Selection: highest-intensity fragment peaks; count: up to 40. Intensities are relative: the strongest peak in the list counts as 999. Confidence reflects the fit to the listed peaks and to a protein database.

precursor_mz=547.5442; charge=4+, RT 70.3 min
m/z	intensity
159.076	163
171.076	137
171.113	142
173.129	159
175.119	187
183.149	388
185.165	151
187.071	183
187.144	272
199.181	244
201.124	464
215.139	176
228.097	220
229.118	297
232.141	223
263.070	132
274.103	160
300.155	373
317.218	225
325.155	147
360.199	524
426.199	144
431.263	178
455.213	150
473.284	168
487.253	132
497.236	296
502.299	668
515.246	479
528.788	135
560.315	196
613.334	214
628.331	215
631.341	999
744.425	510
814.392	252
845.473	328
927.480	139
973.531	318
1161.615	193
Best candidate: AGLSDAIADLVSTGATLEANGLK - 99%
Modified residues: none
Cleavages seen: 12 of 22
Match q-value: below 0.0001
Protein match: ATP phosphoribosyltransferase (hisG, B6EJ87)
Protein positions: 160-182
Observed mass: 2186.148 Da
Residues the ladder does not order: A1-A6, A8-D9, S12-T13, G14-A15, G21-K23
Matched peaks:
159.076  int TG
171.113  int GL
173.129  int LS-CO
187.071  int DA
187.144  int TL-CO
201.124  int LS
215.139  int TL
229.118  int DL
274.103  int SDA
300.155  int DAI
317.218  y3
426.199  b5-H2O
431.263  y4
487.253  a6
497.236  b6-H2O
502.299  y5
515.246  b6
528.788  y11-H2O++
613.334  y6-H2O
628.331  b7
631.341  y6
744.425  y7
814.392  b9
845.473  y8
927.480  b10
973.531  y10
1161.615  y12

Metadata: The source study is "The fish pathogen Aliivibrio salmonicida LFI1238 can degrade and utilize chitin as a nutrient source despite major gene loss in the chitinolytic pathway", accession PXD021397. The biological source of the sample is Aliivibrio salmonicida LFI1238. Experimental condition: strain: LFI1238; medium: minimal medium with 1% beta-chitin as sole carbon source; time: mid-exponential phase. enzyme=trypsin. Instrument used: Q Exactive. Fragmentation used: HCD.